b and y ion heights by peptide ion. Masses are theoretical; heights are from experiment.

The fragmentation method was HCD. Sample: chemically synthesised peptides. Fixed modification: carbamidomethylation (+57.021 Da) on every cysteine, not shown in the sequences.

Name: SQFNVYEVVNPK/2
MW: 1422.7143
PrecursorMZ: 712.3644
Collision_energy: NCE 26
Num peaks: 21
147.113 14 y1
216.098 690 b2
244.166 180 y2
358.208 205 y3
363.166 133 b3
457.277 98 y4
477.209 127 b4
556.345 116 y5
576.278 253 b5
604.819 39 y10 2+
668.848 13 y11 2+
685.388 248 y6
739.341 21 b6
848.451 999 y7
868.384 21 b7
947.520 263 y8
967.452 40 b8
1061.563 398 y9
1066.520 29 b9
1180.563 17 b10
1208.631 623 y10

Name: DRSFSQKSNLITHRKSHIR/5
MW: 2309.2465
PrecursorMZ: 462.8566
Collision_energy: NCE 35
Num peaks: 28
175.119 362 y1
213.135 15 y3 2+
272.135 39 b2
288.203 49 y2
311.854 30 y7 3+
345.537 46 y8 3+
359.167 58 b3
383.232 23 y9 3+
398.749 47 y6 2+
425.214 9 b7 2+
425.262 15 y3
426.226 33 b11 3+
467.278 213 y7 2+
468.730 42 b8 2+
487.951 24 y12 3+
506.236 103 b4
517.802 999 y8 2+
530.650 37 y13 3+
574.344 196 y9 2+
582.294 72 b10 2+
593.268 80 b5
602.347 15 y15 3+
630.886 47 y10 2+
687.907 26 y11 2+
721.326 98 b6
731.423 76 y12 2+
795.471 19 y13 2+
849.421 21 b7

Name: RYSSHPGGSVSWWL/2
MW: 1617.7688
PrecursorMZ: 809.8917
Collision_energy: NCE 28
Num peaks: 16
132.102 30 y1
318.181 426 y2
465.215 111 b9 2+
494.236 85 b4
514.749 151 b10 2+
558.265 709 b11 2+
631.295 999 b5
651.305 474 b12 2+
690.361 65 y5
728.347 70 b6
744.344 328 b13 2+
988.489 221 y9
1028.491 229 b10
1115.523 254 b11
1212.580 62 y11
1301.602 390 b12

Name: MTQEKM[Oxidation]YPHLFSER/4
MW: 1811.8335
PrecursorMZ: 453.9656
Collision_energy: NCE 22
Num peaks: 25
175.119 9 y1
233.095 17 b2
304.162 2 y2
326.177 19 y5 2+
388.172 17 b9 3+
391.194 22 y3
394.706 7 y6 2+
399.190 5 y9 3+
425.867 9 b10 3+
441.889 7 y10 3+
443.233 20 y7 2+
484.903 20 y11 3+
524.764 12 y8 2+
527.589 106 y12 3+
538.262 52 y4
546.915 2 b13 3+
561.272 999 y13 3+
581.755 27 b9 2+
598.282 24 y9 2+
638.297 5 b10 2+
651.346 21 y5
662.329 11 y10 2+
726.851 22 y11 2+
788.405 4 y6
885.458 2 y7

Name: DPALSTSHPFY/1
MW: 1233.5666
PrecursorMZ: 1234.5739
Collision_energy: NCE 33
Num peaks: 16
213.087 115 b2
284.124 941 b3
329.150 213 y2
397.208 686 b4
426.202 823 y3
484.240 551 b5
563.261 459 y4
585.288 211 b6
650.293 234 y5
672.320 259 b7
751.341 238 y6
809.379 897 b8
838.373 305 y7
1022.494 123 y9
1053.500 217 b10
1119.547 999 y10

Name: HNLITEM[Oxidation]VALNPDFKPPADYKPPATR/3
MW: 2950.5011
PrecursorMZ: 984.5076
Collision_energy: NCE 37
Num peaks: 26
175.119 152 y1
252.109 447 b2
276.167 179 y2
365.193 293 b3
428.205 72 b7 2+
444.257 49 y4
477.739 49 b8 2+
478.277 188 b4
541.309 577 y5
558.296 156 y10 2+
579.325 70 b5
606.822 616 y11 2+
669.404 64 y6
708.367 80 b6
832.468 404 y7
855.403 120 b7
947.495 79 y8
954.471 68 b8
1025.508 157 b9
1115.584 222 y10
1138.593 53 b10
1212.637 999 y11
1252.635 42 b11
1340.732 55 y12
1487.801 61 y13
1699.880 111 y15

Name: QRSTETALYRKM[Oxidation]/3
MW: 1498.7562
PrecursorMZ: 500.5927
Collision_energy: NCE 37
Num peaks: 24
166.053 183 y1
237.127 21 b4 2+
285.167 74 b2
294.148 102 y2
301.648 64 b5 2+
307.160 110 y4 2+
352.172 72 b6 2+
363.702 158 y5 2+
372.199 64 b3
444.233 19 b8 2+
449.744 40 y7 2+
450.249 182 y3
473.247 417 b4
602.289 897 b5
603.815 50 b10 2+
608.306 34 y10 2+
613.313 999 y4
667.862 136 b11 2+
703.337 449 b6
726.397 659 y5
774.374 626 b7
797.434 277 y6
887.458 77 b8
898.482 122 y7